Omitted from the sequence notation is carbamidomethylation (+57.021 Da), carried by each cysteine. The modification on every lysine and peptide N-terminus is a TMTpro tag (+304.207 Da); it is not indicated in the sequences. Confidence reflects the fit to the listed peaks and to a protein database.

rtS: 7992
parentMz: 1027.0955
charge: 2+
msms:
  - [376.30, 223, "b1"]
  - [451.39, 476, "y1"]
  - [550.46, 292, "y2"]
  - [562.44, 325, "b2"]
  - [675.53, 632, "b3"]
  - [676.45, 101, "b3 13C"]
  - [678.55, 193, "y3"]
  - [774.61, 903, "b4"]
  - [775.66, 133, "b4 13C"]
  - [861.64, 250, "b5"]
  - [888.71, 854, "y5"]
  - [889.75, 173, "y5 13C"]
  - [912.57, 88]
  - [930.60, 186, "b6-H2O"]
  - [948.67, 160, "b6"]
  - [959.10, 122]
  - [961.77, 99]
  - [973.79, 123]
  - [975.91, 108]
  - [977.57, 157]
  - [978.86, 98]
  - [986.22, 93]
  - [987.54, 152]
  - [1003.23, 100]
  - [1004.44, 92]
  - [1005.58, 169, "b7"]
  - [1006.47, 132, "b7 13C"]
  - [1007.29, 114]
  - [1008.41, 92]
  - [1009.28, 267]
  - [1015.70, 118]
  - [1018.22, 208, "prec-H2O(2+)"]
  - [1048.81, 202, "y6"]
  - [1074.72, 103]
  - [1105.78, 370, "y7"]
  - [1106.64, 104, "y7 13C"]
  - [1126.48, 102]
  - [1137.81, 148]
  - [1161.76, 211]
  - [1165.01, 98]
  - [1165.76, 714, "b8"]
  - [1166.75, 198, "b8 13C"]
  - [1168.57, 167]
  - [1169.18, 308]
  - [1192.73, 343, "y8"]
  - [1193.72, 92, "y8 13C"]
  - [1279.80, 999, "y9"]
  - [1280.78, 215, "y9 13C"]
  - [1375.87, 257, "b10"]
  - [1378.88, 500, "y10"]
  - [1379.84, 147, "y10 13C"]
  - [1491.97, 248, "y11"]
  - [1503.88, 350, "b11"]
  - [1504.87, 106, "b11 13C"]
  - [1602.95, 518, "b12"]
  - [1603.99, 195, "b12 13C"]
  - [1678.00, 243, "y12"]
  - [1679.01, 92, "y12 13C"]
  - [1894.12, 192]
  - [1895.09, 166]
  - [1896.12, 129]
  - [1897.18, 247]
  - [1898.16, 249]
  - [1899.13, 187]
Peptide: AWLVSSGCPLQVK (confidence 99%)
PTMs: only the fixed ones
Precursor mass error: +3.8 ppm
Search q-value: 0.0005
From protein: SURP and G-patch domain-containing protein 2 (SUGP2, Q8IX01)
Observed mass: 2052.176 Da

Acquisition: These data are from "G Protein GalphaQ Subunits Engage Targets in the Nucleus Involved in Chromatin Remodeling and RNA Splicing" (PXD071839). Material from Homo sapiens was analysed. Conditions of this sample: strain: HEK293A; material: cells; extract: streptavidin pulldown of biotinylated proteins; multiplexed conditions: Galphaq(Q209L)-TurboID, Galphaq(wild type)-TurboID, TurboID-CaaX control. Peptides were generated by digestion with trypsin. Instrument used: Orbitrap Fusion. Fragmentation used: CID. Expect fragment mass errors of up to 0.5 m/z.